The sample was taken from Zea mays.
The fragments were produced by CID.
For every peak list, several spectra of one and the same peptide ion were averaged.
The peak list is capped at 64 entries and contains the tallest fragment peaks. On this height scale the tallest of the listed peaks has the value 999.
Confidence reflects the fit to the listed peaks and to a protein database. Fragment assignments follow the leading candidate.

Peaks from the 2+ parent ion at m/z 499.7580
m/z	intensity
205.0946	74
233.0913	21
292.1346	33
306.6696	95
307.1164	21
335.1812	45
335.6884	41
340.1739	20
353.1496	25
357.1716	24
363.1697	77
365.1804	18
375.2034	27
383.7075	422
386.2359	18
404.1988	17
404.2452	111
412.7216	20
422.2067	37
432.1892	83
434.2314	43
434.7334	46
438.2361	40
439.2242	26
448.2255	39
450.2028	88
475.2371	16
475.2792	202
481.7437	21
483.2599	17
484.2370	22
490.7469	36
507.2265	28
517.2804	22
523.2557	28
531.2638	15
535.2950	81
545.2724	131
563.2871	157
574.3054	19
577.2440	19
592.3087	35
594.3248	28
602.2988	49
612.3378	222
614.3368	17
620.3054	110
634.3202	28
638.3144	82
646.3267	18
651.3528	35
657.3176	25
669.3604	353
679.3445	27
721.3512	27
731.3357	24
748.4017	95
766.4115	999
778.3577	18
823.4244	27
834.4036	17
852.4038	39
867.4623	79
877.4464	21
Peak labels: 404.2452 y4, 475.2792 y5, 612.3378 y6, 306.6696 y6(2+), 669.3604 y7, 335.1812 y7(2+), 766.4115 y8, 383.7075 y8(2+), 867.4623 y9, 434.2314 y9(2+), 233.0913 b2, 852.4038 b9, 386.2359 y4-18, 594.3248 y6-18, 651.3528 y7-18, 748.4017 y8-18, 375.2034 y8-17(2+), 577.2440 b6-18, 205.0946 a2, 490.7469 parent-18(2+), 292.1346 int PGH, 353.1496 int GHAS, 363.1697 int PGHA, 450.2028 int PGHAS, 563.2871 int PGHASL, 434.7334 y9(2+) M+1
Candidate: MTPGHASLGK (99%)
PTMs: none | Calculated monoisotopic mass: 997.5015 Da | Explained intensity: 72% | Bond coverage: 7 of 9 | Order not fixed by the main ion series: S7-G9